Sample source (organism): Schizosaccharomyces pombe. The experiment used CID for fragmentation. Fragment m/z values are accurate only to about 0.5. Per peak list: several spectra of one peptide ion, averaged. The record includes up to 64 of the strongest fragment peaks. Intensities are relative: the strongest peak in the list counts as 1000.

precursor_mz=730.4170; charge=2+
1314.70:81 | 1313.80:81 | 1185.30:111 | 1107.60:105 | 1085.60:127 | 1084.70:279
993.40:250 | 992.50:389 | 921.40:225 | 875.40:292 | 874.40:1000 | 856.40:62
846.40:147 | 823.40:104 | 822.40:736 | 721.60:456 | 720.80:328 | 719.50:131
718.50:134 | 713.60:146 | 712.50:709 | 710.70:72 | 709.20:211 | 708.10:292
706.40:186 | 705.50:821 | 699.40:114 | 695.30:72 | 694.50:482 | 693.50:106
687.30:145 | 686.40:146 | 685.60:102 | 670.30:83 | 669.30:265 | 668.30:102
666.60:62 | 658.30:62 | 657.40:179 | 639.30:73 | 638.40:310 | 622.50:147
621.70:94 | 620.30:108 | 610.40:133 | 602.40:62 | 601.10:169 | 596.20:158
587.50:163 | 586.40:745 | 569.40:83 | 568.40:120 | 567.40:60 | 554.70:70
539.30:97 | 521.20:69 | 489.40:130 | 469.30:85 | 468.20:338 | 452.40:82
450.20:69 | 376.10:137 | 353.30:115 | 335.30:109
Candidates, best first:
1. Q(pyro)KLDAVVHPITQK | almost certain, 99%
Modifications: cyclisation to pyroglutamate on Q1; Theoretical neutral mass: 1458.8195 Da; Explained intensity: 52%; Bonds covered: 8 of 12; Protein: Endoplasmic reticulum chaperone BiP (bip1, P36604); Protein positions: 627-639; Organism: Schizosaccharomyces pombe; Order not shown by the fragments: Q1-L3, V7-H8, T11-Q12
Peak labels:
335.30 → b3-H2O
353.30 → b3
376.10 → y3
450.20 → b4-H2O
468.20 → b4
469.30 → b4 isotope
489.40 → y4
521.20 → b5-H2O
539.30 → b5
554.70 → y10^2+
586.40 → y5
587.50 → y5 isotope
620.30 → b6-H2O
638.40 → b6
639.30 → b6 isotope
721.60 → prec-H2O^2+
822.40 → y7
823.40 → y7 isotope
856.40 → b8-H2O
874.40 → b8
875.40 → b8 isotope
921.40 → y8
992.50 → y9
993.40 → y9 isotope
1084.70 → b10
1085.60 → b10 isotope
1107.60 → y10
1313.80 → b12
1314.70 → b12 isotope